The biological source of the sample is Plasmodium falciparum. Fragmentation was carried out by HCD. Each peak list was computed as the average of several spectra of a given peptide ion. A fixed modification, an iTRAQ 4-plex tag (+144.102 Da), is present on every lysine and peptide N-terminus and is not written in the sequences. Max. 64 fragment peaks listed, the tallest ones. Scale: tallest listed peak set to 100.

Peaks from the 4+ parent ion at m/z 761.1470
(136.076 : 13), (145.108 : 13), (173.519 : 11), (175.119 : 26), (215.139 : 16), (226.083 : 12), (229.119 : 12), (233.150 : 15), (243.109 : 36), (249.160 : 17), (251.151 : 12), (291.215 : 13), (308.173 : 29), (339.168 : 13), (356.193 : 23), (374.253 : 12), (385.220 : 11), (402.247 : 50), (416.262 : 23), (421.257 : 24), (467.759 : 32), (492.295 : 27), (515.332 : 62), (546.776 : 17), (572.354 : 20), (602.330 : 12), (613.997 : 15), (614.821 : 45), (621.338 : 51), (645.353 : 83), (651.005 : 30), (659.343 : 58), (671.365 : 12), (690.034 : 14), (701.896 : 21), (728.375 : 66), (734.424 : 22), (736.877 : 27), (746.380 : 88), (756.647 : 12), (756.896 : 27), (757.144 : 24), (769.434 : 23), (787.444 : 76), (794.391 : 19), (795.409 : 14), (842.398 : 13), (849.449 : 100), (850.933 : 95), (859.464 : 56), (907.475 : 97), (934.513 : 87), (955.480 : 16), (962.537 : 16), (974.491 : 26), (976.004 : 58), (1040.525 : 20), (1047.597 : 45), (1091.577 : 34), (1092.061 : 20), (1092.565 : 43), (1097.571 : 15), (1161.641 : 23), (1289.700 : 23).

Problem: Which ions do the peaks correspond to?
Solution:
- 175.119: y1
- 416.262: y3
- 602.330: y5
- 659.343: y6
- 746.380: y7
- 859.464: y8
- 974.491: y9
- 736.877: y13 2+
- 794.391: y14 2+
- 850.933: y15 2+
- 907.475: y16 2+
- 976.004: y17 2+
- 651.005: y17 3+
- 1040.525: y18 2+
- 308.173: b1
- 421.257: b2
- 492.295: b3
- 621.338: b4
- 734.424: b5
- 849.449: b6
- 962.537: b7
- 1091.577: b8
- 614.821: b9 2+
- 671.365: b10 2+
- 613.997: b14 3+
- 690.034: b16 3+
- 1092.061: b17 2+
- 728.375: b17 3+
- 756.647: p-H2O 4+
- 756.896: p-NH3 4+
- 229.119: int(LD)
- 251.151: int(HL)
- 385.220: int(LDR)
- 136.076: immonium Y
- 145.108: whole tag
- 757.144: p-NH3 4+ isotope
- 1092.565: b17 2+ isotope

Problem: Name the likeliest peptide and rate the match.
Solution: YIAELDLEHLLDRNVEDLSGGELQR
P(correct): 99%

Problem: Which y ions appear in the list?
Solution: y1, y3, y5, y6, y7, y8, y9, y13, y14, y15, y16, y17 and y18.

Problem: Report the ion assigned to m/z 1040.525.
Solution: mz=1040.525; ion=y18 2+; description=the last 18 residues (EHLLDRNVEDLSGGELQR), charge 2+

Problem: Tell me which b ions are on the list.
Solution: b1, b2, b3, b4, b5, b6, b7, b8, b9, b10, b14, b16 and b17.